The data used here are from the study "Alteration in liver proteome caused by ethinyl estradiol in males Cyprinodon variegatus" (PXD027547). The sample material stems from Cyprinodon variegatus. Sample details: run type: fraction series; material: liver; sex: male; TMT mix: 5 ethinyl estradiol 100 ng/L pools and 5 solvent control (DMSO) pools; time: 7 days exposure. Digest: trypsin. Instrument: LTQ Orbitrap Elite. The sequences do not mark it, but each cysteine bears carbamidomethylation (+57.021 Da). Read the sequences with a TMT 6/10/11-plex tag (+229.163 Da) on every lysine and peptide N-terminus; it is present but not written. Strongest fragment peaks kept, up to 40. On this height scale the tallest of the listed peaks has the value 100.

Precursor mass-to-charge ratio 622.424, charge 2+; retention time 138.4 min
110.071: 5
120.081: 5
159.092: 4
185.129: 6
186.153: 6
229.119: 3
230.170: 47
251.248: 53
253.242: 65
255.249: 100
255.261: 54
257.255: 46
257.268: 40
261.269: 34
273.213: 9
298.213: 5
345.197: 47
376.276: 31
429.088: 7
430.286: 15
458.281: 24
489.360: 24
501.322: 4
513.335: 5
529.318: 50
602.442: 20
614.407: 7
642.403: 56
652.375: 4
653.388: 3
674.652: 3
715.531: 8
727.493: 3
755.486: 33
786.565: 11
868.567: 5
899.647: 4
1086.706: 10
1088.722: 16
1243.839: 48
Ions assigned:
b4	642.403
b3	529.318
precursor	1243.839
b1	345.197
whole tag	230.170
b5	755.486
y1	376.276
b2	458.281
y2	489.360
y3	602.442
a2	430.286
y5	786.565
y4	715.531
a4	614.407
int(IAL)	298.213
b6	868.567
y6	899.647
a3	501.322
a5	727.493
Possible identities:
1. DIALLIK | 95%
Formula: C53[13C]8H108N10[15N]2O14
Monoisotopic mass: 1242.8317 Da
Share of listed intensity explained: 48%
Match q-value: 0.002
Measured neutral mass: 1242.833 Da
Residues whose order the peaks leave open: none